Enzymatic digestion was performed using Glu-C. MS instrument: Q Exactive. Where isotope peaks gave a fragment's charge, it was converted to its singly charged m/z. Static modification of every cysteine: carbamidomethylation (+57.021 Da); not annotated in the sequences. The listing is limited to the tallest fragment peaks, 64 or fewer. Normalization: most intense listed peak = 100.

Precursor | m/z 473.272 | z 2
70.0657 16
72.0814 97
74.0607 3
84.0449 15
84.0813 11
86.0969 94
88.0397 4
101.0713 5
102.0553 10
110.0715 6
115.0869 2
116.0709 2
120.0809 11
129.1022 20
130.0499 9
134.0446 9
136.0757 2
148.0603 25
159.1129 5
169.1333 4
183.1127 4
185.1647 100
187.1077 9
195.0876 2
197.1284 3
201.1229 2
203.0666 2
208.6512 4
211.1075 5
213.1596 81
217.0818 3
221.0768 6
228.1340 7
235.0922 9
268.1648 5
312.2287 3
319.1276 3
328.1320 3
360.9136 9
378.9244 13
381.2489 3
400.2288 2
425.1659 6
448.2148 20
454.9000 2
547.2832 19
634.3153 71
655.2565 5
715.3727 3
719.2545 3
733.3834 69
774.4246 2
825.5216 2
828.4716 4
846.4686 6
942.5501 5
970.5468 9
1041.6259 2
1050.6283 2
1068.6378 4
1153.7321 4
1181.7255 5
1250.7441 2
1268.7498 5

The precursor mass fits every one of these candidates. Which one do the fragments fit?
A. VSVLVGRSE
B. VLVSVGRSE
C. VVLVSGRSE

(B)
Number of matched b and y ions: 6 for A, 9 for B and 6 for C.

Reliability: near certain
Peak annotations: 148.0603: y1; 235.0922: y2; 448.2148: y4; 547.2832: y5; 634.3153: y6; 733.3834: y7; 846.4686: y8; 213.1596: b2; 312.2287: b3; 130.0499: y1-H2O; 217.0818: y2-H2O; 715.3727: y7-H2O; 381.2489: b4-H2O; 185.1647: a2; 159.1129: VS-CO internal; 187.1077: VS internal; 400.2288: SVGR internal; 72.0814: imm. V; 84.0449: imm. E-H2O; 86.0969: imm. L/I; 102.0553: imm. E